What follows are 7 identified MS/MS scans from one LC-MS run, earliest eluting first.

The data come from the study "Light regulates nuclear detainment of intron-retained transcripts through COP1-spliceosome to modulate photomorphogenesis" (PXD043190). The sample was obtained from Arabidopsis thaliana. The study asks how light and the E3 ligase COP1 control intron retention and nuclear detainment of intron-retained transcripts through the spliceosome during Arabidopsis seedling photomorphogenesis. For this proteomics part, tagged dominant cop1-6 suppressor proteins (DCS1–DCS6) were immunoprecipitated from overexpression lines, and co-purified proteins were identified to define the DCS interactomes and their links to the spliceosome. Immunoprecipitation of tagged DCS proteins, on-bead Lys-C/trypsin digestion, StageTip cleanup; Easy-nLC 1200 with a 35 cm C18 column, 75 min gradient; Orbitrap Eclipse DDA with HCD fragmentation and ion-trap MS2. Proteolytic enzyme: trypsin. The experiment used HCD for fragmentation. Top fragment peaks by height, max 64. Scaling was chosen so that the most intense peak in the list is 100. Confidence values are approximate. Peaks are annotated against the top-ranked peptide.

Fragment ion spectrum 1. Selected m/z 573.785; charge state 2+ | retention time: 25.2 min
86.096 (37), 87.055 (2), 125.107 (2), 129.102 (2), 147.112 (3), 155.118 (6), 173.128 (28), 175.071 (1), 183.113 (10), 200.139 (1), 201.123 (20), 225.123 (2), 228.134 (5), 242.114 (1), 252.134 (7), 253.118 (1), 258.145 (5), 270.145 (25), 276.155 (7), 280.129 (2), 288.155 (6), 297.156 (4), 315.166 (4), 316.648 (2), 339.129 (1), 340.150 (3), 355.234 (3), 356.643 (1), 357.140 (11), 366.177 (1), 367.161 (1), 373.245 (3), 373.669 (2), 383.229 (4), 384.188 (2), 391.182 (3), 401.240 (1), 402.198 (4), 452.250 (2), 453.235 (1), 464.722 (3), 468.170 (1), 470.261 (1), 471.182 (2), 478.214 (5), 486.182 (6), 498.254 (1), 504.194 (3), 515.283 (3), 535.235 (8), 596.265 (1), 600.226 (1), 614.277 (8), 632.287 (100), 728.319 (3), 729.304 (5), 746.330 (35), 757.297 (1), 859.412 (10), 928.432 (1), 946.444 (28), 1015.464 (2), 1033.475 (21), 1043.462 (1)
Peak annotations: 147.112 y1 +K, 276.155 y2 +E, 391.182 y3 +D, 478.214 y4 +S, 535.235 y5 +G, 632.287 y6 +P, 316.648 y6 2+, 746.330 y7 +N, 373.669 y7 2+, 859.412 y8 +L, 946.444 y9 +S, 1033.475 y10 +S, 201.123 b2 +LS, 288.155 b3 +S, 401.240 b4 +L, 515.283 b5 +N, 129.102 y1-H2O, 258.145 y2-H2O, 614.277 y6-H2O, 728.319 y7-H2O, 729.304 y7-NH3, 928.432 y9-H2O, 464.722 y9-H2O 2+, 1015.464 y10-H2O, 183.113 b2-H2O, 270.145 b3-H2O, 383.229 b4-H2O, 498.254 b5-NH3, 173.128 a2, 373.245 a4, 175.071 int SS, 200.139 int LN-CO, 228.134 int LN, 242.114 int PGS, 297.156 int SLN-H2O, 315.166 int SLN, 357.140 int PGSD, 402.198 int SSLN, 486.182 int PGSDE, 86.096 imm L/I, 87.055 imm N
Match: LSSLNPGSDEK [99%]
Modified residues: none | Elemental formula: C47H79N13O20 | Calculated monoisotopic mass: 1145.5564 Da | Share of listed intensity explained: 90%

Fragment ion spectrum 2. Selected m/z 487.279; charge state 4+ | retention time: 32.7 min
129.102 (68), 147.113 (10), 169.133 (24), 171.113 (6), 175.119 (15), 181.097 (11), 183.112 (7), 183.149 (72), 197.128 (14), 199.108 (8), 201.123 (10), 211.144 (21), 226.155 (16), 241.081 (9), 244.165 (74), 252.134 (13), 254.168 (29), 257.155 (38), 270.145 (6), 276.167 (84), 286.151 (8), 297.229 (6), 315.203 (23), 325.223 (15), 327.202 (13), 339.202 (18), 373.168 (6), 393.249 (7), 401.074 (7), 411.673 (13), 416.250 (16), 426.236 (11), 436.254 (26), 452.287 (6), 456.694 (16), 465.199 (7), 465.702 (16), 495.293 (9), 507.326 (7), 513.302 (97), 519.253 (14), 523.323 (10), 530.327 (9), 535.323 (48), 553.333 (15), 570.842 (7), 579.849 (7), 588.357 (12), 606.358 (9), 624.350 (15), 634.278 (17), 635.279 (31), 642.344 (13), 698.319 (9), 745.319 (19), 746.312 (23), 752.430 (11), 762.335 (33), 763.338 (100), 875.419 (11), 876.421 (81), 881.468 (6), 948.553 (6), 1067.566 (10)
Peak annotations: 147.113 y1 +K, 244.165 y2 +P, 315.203 y3 +A, 416.250 y4 +T, 513.302 y5 +P, 257.155 y5 2+, 642.344 y6 +E, 1067.566 y10, 606.358 y17 3+, 553.333 b5, 129.102 y1-H2O, 226.155 y2-H2O, 495.293 y5-H2O, 339.202 b3-H2O, 436.254 b4-H2O, 535.323 b5-H2O, 579.849 b11-H2O 2+, 201.123 a2, 252.134 int PTA-H2O, 270.145 int PTA, 325.223 int VKP, 327.202 int PTK, 426.236 int PVTQ, 523.323 int PVPTK
Match: EVKPVPTKPVTQEPTAPK [99%]
Modified residues: none | Elemental formula: C88H148N22O27 | Calculated monoisotopic mass: 1945.0884 Da | Share of listed intensity explained: 42%

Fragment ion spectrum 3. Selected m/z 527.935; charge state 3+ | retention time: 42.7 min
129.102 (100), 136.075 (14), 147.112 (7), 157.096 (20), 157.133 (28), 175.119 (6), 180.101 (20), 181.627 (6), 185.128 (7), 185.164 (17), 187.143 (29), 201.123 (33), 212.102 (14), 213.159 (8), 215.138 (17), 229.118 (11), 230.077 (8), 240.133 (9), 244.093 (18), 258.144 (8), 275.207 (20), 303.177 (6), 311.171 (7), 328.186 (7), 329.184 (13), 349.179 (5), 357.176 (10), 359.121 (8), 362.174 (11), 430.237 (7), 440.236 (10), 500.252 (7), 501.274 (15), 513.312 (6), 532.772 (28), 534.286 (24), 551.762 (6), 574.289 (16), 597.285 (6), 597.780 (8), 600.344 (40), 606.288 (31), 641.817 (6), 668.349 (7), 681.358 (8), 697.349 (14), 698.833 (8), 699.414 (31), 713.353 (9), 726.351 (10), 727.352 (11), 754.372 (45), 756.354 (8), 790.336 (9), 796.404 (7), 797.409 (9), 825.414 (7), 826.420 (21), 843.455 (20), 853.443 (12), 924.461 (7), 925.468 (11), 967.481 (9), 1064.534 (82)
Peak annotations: 147.112 y1 +K, 275.207 y2 +K, 534.286 y5 +GSD, 697.349 y6 +Y, 349.179 y6 2+, 754.372 y7 +G, 853.443 y8 +V, 967.481 y9 +N, 1064.534 y10 +P, 532.772 y10 2+, 606.288 y11 2+ +M(+15.99), 713.353 y13 2+ +TL, 157.096 b2 +GV, 258.144 b3 +T, 574.289 y11-CH4SO 2+, 597.285 y11-H2O 2+, 597.780 y11-NH3 2+, 681.358 y13-CH4SO 2+, 240.133 b3-H2O, 500.252 b5-H2O, 129.102 a2, 187.143 int TL-CO, 201.123 int VT, 212.102 int PN, 215.138 int TL, 311.171 int PNV, 362.174 int TLM(+15.99), 136.075 imm Y
Match: GVTLM(+15.99)PNVGYGSDKK [99%]
Modified residues: oxidation on M5 | Elemental formula: C68H112N18O23S | Calculated monoisotopic mass: 1580.7868 Da | Share of listed intensity explained: 58%
Looks chimeric with: GADIVVATPGR (2+, m/z 528.29): 175.119 y1, 244.093 b3, 357.176 b4, 430.237 y4, 501.274 y5, 600.344 y6, 699.414 y7

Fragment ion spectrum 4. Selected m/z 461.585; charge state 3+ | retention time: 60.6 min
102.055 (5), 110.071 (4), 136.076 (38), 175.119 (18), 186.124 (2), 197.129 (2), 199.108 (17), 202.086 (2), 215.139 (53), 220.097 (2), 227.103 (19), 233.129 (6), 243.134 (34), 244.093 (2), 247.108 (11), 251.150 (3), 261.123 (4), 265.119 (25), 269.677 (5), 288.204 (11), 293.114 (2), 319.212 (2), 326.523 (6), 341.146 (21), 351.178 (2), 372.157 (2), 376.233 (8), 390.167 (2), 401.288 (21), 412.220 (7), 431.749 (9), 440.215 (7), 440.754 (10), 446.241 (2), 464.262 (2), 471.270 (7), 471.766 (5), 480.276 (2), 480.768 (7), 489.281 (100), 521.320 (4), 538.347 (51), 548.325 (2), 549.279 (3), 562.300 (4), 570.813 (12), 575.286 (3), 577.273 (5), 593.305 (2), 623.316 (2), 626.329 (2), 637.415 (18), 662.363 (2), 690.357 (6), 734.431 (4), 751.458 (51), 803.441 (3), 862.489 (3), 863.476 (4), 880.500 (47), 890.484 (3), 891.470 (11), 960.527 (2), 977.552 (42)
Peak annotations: 175.119 y1 +R, 288.204 y2 +I, 401.288 y3 +L, 538.347 y4 +H, 269.677 y4 2+, 637.415 y5 +V, 319.212 y5 2+, 751.458 y6 +N, 376.233 y6 2+, 880.500 y7 +E, 440.754 y7 2+, 977.552 y8 +P, 489.281 y8 2+, 326.523 y8 3+, 570.813 y9 2+ +Y, 243.134 b2 +IE, 521.320 y4-NH3, 734.431 y6-NH3, 862.489 y7-H2O, 863.476 y7-NH3, 431.749 y7-H2O 2+, 960.527 y8-NH3, 480.276 y8-H2O 2+, 480.768 y8-NH3 2+, 562.300 y9-NH3 2+, 626.329 y10-H2O 2+, 215.139 a2, 199.108 int PE-CO, 227.103 int PE, 233.129 int YP-CO, 244.093 int EN, 251.150 int HL, 261.123 int YP, 265.119 int EY-CO, 293.114 int EY, 341.146 int PEN, 351.178 int NVH, 372.157 int EYP-H2O, 390.167 int EYP, 440.215 int PENV, 464.262 int NVHL, 577.273 int PENVH, 690.357 int PENVHL, 102.055 imm E, 110.071 imm H, 136.076 imm Y
Match: IEYPENVHLIR [99%]
Modified residues: none | Elemental formula: C63H99N17O18 | Calculated monoisotopic mass: 1381.7354 Da | Share of listed intensity explained: 91%

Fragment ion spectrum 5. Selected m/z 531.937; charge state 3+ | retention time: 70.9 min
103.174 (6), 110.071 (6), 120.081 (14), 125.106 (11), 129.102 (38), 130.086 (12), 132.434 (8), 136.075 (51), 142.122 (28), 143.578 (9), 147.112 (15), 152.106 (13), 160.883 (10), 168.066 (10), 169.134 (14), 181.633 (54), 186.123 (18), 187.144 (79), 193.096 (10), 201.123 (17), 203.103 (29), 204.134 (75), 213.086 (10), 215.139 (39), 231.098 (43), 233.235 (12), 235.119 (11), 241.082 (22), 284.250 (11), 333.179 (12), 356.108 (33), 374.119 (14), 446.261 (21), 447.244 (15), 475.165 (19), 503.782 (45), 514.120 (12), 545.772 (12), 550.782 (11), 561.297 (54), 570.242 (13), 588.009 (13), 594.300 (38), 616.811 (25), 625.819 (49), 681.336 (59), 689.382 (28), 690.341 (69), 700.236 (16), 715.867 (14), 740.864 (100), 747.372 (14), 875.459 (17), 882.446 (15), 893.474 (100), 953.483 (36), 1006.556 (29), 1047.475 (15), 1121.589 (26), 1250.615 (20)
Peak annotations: 147.112 y1 +K, 204.134 y2 +G, 333.179 y3 +E, 446.261 y4 +L, 561.297 y5 +D, 689.382 y6 +K, 893.474 y8 +GF, 447.244 y8 2+, 1006.556 y9 +L, 503.782 y9 2+, 1121.589 y10 +D, 1250.615 y11 +E, 625.819 y11 2+, 690.341 y12 2+ +E, 740.864 y13 2+ +T, 215.139 b2 +LT, 129.102 y1-H2O, 130.086 y1-NH3, 186.123 y2-H2O, 875.459 y8-H2O, 616.811 y11-H2O 2+, 681.336 y12-H2O 2+, 570.242 b5-H2O, 187.144 a2, 203.103 int TE-CO, 213.086 int TE-H2O, 231.098 int TE, 356.108 int EED-H2O, 374.119 int EED, 475.165 int TEED, 120.081 imm F
Match: LTEEDLGFKDLEGK [99%]
Modified residues: none | Elemental formula: C70H112N16O26 | Calculated monoisotopic mass: 1592.7934 Da | Share of listed intensity explained: 69%

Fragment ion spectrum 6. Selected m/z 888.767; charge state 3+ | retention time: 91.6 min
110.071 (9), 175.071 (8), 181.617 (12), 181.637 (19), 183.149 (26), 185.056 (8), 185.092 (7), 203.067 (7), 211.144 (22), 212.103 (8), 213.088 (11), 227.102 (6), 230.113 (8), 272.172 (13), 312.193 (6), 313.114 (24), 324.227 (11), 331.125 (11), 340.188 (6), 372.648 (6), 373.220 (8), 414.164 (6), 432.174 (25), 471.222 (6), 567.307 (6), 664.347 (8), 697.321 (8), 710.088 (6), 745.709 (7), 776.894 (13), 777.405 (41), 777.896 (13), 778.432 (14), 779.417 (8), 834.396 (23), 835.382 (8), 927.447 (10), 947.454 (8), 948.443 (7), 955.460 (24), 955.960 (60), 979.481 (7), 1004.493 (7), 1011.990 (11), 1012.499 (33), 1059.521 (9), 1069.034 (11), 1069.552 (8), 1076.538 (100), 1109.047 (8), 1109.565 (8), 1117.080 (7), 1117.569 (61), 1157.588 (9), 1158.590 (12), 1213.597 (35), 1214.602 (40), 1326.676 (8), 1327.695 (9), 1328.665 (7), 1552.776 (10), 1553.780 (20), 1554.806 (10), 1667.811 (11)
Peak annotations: 272.172 y2 +PR, 373.220 y3 +T, 979.481 y9, 1076.538 y10 +P, 1213.597 y11 +H, 1326.676 y12 +L, 1552.776 y14 +PE, 776.894 y14 2+, 955.460 y18 2+, 1011.990 y19 2+ +L, 1117.080 y21 2+ +PL, 203.067 b2 +DS, 331.125 b3 +Q, 432.174 b4 +T, 1059.521 y10-NH3, 1158.590 y22-H2O 2+, 185.056 b2-H2O, 313.114 b3-H2O, 414.164 b4-H2O, 1667.811 b16-H2O, 834.396 b16-H2O 2+, 175.071 a2, 312.193 int TPL, 324.227 int PLL, 340.188 int PEL, 110.071 imm H, 1214.602 y11 isotope
Match: DSQTPLLGGENPELHPSDFTGVTPR [99%]
Modified residues: none | Elemental formula: C115H178N32O41 | Calculated monoisotopic mass: 2663.2827 Da | Share of listed intensity explained: 46%

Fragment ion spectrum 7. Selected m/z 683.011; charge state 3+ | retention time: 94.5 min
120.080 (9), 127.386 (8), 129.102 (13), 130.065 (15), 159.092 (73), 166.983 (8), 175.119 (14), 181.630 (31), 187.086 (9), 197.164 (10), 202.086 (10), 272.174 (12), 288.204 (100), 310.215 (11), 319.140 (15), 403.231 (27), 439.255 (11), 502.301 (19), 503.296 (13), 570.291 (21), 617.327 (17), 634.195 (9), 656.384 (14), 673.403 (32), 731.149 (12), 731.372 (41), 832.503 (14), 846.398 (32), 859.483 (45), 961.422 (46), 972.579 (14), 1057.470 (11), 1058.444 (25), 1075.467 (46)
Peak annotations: 175.119 y1 +R, 288.204 y2 +L, 403.231 y3 +D, 502.301 y4 +V, 617.327 y5 +D, 731.372 y6 +N, 846.398 y7 +D, 961.422 y8 +D, 1075.467 y9 +N, 673.403 b6, 859.483 b7 +W, 972.579 b8 +L, 1057.470 y9-H2O, 1058.444 y9-NH3, 656.384 b6-NH3, 319.140 int NGF, 120.080 imm F, 159.092 imm W
Match: KILNGFWLNDDNDVDLR [99%]
Modified residues: none | Elemental formula: C91H139N25O29 | Calculated monoisotopic mass: 2046.0171 Da | Share of listed intensity explained: 74%